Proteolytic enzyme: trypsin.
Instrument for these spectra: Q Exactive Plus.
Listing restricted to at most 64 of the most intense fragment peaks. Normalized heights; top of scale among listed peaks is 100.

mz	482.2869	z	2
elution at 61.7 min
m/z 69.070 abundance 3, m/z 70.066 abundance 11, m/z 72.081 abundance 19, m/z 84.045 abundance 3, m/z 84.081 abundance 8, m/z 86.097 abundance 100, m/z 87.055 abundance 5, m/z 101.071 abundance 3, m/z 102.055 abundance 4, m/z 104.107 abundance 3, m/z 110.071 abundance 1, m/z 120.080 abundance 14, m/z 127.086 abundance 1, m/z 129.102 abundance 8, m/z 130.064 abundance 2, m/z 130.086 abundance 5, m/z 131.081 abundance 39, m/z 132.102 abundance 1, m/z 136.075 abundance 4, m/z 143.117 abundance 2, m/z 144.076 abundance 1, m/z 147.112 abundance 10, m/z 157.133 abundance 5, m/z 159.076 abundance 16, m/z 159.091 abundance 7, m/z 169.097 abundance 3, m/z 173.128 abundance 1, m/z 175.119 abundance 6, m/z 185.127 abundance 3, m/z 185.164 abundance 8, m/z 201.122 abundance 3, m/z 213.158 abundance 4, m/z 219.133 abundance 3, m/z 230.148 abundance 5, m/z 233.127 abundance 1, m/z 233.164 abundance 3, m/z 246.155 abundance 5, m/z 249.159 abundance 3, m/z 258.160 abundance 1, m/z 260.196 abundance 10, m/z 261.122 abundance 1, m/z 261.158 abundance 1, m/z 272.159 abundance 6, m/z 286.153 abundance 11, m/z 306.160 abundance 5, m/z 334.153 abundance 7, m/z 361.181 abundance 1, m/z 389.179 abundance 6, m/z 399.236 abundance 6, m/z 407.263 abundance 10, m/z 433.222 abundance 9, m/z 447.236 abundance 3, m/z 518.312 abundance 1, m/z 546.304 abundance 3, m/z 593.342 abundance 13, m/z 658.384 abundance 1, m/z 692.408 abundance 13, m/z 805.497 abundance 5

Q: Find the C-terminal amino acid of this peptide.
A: Lysine, i.e. K.

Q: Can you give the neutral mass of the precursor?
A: Neutral mass: 962.559 Da; formula: (m/z − 1.00728) × 2.

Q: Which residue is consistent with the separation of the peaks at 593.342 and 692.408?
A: Taking the difference yields 99.066, in agreement with valine (V), residue mass 99.068.

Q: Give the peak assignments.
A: 147.112 = y1 | 260.196 = y2 | 407.263 = y3 | 593.342 = y4 | 692.408 = y5 | 805.497 = y6 | 159.076 = b2 | 272.159 = b3 | 129.102 = y1-H2O | 130.086 = y1-NH3 | 131.081 = a2 | 157.133 = int. AI-CO | 185.127 = int. AI | 185.164 = int. IV-CO | 213.158 = int. IV | 233.164 = int. FI-CO | 258.160 = int. VW-CO | 261.158 = int. FI | 286.153 = int. VW | 306.160 = int. WF-CO | 334.153 = int. WF | 399.236 = int. IVW | 433.222 = int. VWF | 447.236 = int. WFI | 546.304 = int. IVWF | 72.081 = immonium V | 84.081 = immonium K-NH3 | 86.097 = immonium L/I | 120.080 = immonium F | 159.091 = immonium W

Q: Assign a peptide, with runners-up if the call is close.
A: SAIVWFIK
How sure: 0.99

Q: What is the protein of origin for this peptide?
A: Uncharacterized protein (PTTT1_LOCUS52500, A0A8J9SH58), residues 242 to 249.

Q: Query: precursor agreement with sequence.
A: The deviation from the calculated m/z of 482.2867 is +0.3 ppm.

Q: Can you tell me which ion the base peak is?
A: What appears at m/z 86.097 is immonium L/I, namely the immonium ion of leucine or isoleucine.